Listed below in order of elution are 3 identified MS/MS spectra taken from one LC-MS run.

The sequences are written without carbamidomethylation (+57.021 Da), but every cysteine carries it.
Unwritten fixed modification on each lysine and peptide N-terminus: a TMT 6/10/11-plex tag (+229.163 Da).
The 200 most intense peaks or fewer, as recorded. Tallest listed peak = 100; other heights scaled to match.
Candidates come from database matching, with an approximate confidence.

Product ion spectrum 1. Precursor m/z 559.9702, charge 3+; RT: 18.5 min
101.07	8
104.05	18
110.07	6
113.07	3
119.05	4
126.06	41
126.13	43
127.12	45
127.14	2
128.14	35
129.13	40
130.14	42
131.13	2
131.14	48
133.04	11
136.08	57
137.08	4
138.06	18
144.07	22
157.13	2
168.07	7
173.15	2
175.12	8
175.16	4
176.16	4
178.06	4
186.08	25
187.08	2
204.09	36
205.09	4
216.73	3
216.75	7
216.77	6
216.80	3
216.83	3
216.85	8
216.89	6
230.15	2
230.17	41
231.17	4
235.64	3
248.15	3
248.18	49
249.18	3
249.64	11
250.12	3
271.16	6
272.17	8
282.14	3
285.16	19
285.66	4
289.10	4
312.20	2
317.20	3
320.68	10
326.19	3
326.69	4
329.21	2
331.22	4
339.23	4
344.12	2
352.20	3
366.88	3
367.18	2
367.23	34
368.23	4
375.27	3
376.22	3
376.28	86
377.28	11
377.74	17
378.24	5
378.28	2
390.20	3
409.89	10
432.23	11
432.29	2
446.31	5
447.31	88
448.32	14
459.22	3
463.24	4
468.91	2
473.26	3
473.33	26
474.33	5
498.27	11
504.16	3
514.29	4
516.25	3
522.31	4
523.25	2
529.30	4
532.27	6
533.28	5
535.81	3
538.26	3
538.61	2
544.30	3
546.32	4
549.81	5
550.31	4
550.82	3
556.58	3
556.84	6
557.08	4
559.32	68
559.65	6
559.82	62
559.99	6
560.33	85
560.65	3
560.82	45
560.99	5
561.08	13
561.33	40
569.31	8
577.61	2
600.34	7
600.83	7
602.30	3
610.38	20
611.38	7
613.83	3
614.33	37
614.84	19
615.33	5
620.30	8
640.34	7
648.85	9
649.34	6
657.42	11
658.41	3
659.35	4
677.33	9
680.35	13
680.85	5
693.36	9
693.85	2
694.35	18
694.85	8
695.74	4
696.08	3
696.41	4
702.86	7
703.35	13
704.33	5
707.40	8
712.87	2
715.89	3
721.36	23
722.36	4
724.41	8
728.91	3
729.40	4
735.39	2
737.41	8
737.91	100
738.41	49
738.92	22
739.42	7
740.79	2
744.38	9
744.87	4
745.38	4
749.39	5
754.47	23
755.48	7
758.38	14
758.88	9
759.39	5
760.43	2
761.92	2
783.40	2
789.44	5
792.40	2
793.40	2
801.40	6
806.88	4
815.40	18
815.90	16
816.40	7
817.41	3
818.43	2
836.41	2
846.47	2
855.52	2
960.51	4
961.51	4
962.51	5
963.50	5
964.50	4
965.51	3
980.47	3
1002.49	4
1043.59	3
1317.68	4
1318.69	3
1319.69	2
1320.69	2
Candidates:
1. SDTSTPPSPK + O-linked sugar of composition HexNAc1 (+203.079 Da) (site open), probability 0.90
Interpreted peaks: 126.13 is reporter; 127.12 is reporter; 127.14 is reporter; 128.14 is reporter; 129.13 is reporter; 130.14 is reporter; 131.14 is reporter; 138.06 is HexNAc fragment oxonium; 144.07 is HexNAc fragment oxonium; 168.07 is HexNAc-2H2O oxonium; 186.08 is HexNAc-H2O oxonium; 187.08 is HexNAc-H2O oxonium 13C; 204.09 is HexNAc oxonium; 205.09 is HexNAc oxonium 13C; 230.17 is tag ion; 231.17 is tag ion 13C; 272.17 is y3-NH3(2+); 282.14 is internal PPS; 376.28 is y1; 377.28 is y1 13C; 377.74 is y5(2+); 378.24 is y5(2+) 13C; 378.28 is y1 13C2; 432.23 is b2; 473.33 is y2; 474.33 is y2 13C; 522.31 is y8(2+); 620.30 is b4; 657.42 is y4; 693.36 is a5; 703.35 is b5-H2O; 721.36 is b5; 722.36 is b5 13C; 737.91 is Y0(2+); 738.41 is Y0(2+) 13C; 738.92 is Y0(2+) 13C2; 739.42 is Y0(2+) 13C3; 754.47 is y5; 1002.49 is b8; 1043.59 is y8

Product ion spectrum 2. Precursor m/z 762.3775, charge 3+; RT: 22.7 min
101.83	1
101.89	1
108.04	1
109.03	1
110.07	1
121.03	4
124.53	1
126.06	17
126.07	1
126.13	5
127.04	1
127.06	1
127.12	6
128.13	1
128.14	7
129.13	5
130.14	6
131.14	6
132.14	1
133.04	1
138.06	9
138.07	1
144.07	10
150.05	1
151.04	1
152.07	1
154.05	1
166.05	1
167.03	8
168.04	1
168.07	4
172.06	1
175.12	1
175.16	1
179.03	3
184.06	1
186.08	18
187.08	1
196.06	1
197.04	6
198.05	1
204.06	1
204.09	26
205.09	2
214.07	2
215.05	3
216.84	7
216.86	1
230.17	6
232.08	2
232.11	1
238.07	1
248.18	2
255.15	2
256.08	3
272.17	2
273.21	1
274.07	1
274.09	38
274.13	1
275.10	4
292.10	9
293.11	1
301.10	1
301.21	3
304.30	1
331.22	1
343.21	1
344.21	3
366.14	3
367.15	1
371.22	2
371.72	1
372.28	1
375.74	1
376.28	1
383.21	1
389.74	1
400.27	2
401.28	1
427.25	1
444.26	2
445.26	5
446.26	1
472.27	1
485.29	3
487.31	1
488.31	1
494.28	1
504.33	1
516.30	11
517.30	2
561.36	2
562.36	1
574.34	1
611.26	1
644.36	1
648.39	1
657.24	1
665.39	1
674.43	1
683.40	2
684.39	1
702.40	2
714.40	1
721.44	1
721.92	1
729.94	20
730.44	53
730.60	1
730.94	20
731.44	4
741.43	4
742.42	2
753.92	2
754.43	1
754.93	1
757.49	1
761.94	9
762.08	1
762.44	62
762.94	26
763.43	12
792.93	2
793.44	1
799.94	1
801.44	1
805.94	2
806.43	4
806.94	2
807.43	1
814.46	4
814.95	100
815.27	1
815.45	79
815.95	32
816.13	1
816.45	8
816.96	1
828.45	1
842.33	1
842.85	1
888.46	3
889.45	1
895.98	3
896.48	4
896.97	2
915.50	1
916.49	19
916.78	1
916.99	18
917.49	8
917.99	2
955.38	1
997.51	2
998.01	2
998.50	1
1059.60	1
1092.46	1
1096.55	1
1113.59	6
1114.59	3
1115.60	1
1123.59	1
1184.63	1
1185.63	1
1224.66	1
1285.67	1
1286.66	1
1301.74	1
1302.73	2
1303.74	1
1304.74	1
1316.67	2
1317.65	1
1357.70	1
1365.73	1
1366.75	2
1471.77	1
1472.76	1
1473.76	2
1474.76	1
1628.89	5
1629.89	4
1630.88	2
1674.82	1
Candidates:
1. NTAPTSSPSITAPR with O-linked sugar of composition HexNAc1Hex1NeuAc1 (+656.228 Da); the site is not settled, probability 0.90
Interpreted peaks: 126.13 is reporter; 127.12 is reporter; 128.13 is reporter; 128.14 is reporter; 129.13 is reporter; 130.14 is reporter; 131.14 is reporter; 132.14 is reporter 13C; 138.06 is HexNAc fragment oxonium; 144.07 is HexNAc fragment oxonium; 168.07 is HexNAc-2H2O oxonium; 186.08 is HexNAc-H2O oxonium; 187.08 is HexNAc-H2O oxonium 13C; 204.09 is HexNAc oxonium; 205.09 is HexNAc oxonium 13C; 230.17 is tag ion; 255.15 is y2-NH3; 272.17 is y2; 274.09 is NeuAc-H2O oxonium; 275.10 is NeuAc-H2O oxonium 13C; 292.10 is NeuAc oxonium; 293.11 is NeuAc oxonium 13C; 344.21 is b1; 366.14 is HexHexNAc oxonium; 367.15 is HexHexNAc oxonium 13C; 371.22 is y7(2+); 371.72 is y7(2+) 13C; 444.26 is y4; 445.26 is b2; 446.26 is b2 13C; 488.31 is a3; 516.30 is b3; 517.30 is b3 13C; 741.43 is y7; 742.42 is y7 13C; 801.44 is b6; 814.95 is Y0(2+); 815.45 is Y0(2+) 13C; 815.95 is Y0(2+) 13C2; 816.45 is Y0(2+) 13C3; 828.45 is y8; 888.46 is b7; 916.49 is Y1(2+); 916.99 is Y1(2+) 13C; 917.49 is Y1(2+) 13C2; 917.99 is Y1(2+) 13C3; 1113.59 is y11; 1114.59 is y11 13C; 1184.63 is y12; 1185.63 is y12 13C; 1285.67 is y13; 1286.66 is b11; 1628.89 is Y0; 1629.89 is Y0 13C

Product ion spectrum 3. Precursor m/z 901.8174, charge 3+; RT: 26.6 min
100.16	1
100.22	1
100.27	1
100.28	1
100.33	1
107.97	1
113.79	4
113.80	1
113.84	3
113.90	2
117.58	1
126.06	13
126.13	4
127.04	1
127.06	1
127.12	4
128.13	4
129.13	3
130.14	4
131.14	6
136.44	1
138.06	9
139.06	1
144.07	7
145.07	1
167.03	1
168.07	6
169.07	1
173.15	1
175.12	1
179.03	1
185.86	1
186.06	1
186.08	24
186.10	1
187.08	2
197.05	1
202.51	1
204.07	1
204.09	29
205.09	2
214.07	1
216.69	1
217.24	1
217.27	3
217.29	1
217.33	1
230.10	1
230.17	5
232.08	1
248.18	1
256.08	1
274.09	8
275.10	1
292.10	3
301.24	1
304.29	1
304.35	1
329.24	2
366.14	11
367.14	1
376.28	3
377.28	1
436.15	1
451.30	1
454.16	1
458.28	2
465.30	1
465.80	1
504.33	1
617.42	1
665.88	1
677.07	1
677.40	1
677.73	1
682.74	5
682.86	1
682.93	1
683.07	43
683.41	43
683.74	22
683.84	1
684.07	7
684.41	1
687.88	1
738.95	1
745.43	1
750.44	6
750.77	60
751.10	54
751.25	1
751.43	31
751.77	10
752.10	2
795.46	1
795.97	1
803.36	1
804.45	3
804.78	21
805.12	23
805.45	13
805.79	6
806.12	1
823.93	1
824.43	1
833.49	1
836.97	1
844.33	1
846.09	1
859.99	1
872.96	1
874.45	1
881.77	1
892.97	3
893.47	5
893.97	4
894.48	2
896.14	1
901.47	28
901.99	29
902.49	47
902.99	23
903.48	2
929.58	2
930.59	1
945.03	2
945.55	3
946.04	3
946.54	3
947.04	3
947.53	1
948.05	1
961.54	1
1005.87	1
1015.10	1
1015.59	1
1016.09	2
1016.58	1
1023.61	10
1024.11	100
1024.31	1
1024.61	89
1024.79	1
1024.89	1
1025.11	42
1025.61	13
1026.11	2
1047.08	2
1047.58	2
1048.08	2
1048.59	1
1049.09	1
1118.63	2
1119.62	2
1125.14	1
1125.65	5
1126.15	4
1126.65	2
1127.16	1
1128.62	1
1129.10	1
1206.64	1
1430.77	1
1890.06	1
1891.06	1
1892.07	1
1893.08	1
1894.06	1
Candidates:
1. VENKPTSSELQK + O-linked sugar of composition HexNAc1Hex1NeuAc1 (+656.228 Da) (site open), probability 0.90
Interpreted peaks: 126.13 is reporter; 127.12 is reporter; 128.13 is reporter; 129.13 is reporter; 130.14 is reporter; 131.14 is reporter; 138.06 is HexNAc fragment oxonium; 139.06 is HexNAc fragment oxonium 13C; 144.07 is HexNAc fragment oxonium; 145.07 is HexNAc fragment oxonium 13C; 168.07 is HexNAc-2H2O oxonium; 169.07 is HexNAc-2H2O oxonium 13C; 186.08 is HexNAc-H2O oxonium; 187.08 is HexNAc-H2O oxonium 13C; 204.09 is HexNAc oxonium; 205.09 is HexNAc oxonium 13C; 230.17 is tag ion; 274.09 is NeuAc-H2O oxonium; 275.10 is NeuAc-H2O oxonium 13C; 292.10 is NeuAc oxonium; 329.24 is b1; 366.14 is HexHexNAc oxonium; 367.14 is HexHexNAc oxonium 13C; 376.28 is y1; 377.28 is y1 13C; 458.28 is b2; 465.30 is b4(2+); 465.80 is b4(2+) 13C; 504.33 is y2; 617.42 is y3; 683.07 is Y0(3+); 683.41 is Y0(3+) 13C; 683.74 is Y0(3+) 13C2; 684.07 is Y0(3+) 13C3; 750.77 is Y1(3+); 751.10 is Y1(3+) 13C; 751.43 is Y1(3+) 13C2; 751.77 is Y1(3+) 13C3; 859.99 is y11(2+); 929.58 is b4; 930.59 is b4 13C; 1024.11 is Y0(2+); 1024.61 is Y0(2+) 13C; 1025.11 is Y0(2+) 13C2; 1025.61 is Y0(2+) 13C3; 1118.63 is y8; 1119.62 is y8 13C; 1125.65 is Y1(2+); 1126.15 is Y1(2+) 13C; 1126.65 is Y1(2+) 13C2

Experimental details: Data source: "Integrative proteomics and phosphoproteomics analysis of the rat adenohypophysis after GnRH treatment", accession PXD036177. Species of origin: Rattus norvegicus. Cleaved with trypsin. MS/MS on Q Exactive HF, fragmentation by HCD.